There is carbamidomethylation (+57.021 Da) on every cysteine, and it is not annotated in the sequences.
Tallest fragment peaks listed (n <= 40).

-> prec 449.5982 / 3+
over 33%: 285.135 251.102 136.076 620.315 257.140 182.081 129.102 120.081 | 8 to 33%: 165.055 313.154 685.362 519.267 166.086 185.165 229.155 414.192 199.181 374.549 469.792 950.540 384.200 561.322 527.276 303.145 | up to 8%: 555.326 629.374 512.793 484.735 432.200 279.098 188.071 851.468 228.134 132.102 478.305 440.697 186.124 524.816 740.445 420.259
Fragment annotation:
* 136.076 = imm. Y
* 182.081 = y(1)
* 186.124 = b(2)
* 420.259 = b(8) 2+
* 469.792 = b(9) 2+
* 524.816 = b(10)-H2O 2+
* 555.326 = b(5)
* 740.445 = b(7)
Suggested sequence: KGQQIGKVVQVY (very high, 99%)
Modifications: none
Chemical formula: C61H103N17O17
Theoretical neutral mass: 1345.7718 Da
Precursor mass error: +0.7 ppm
Intensity explained: 19%
Bonds covered: 6 of 11
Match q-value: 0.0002

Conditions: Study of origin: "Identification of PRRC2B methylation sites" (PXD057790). This one is from Homo sapiens. Conditions of this sample: strain: HEK 293T; extract: chymotrypsin digest. Proteins were subjected to digestion with chymotrypsin. Measured on Q Exactive (HCD).